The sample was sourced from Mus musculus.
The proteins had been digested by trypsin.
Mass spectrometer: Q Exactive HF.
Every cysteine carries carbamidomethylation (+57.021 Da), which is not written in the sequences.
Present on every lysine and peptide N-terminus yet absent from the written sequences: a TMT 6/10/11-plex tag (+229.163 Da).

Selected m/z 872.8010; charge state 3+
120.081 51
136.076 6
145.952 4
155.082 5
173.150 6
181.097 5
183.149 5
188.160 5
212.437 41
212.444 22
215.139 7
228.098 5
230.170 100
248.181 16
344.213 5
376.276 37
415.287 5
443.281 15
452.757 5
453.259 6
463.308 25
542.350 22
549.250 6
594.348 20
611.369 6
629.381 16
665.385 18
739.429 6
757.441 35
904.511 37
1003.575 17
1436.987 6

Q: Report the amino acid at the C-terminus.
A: K (lysine).

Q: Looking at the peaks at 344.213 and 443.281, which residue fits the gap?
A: The difference is 99.068, which corresponds to valine (V), residue mass 99.068.

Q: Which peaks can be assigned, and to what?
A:
376.276  y1 +K
463.308  y2 +S
594.348  y3 +M
665.385  y4 +A
344.213  b1 +N
443.281  b2 +V
542.350  b3 +V
629.381  b4 +S
757.441  b5 +Q
904.511  b6 +F
1003.575  b7 +V
611.369  b4-H2O
739.429  b5-H2O
415.287  a2
120.081  F immonium
230.170  tag ion

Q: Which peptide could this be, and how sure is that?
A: NVVSQFVSSMSASADVLAMSK
Match probability: 0.99

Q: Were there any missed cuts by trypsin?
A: No site was missed.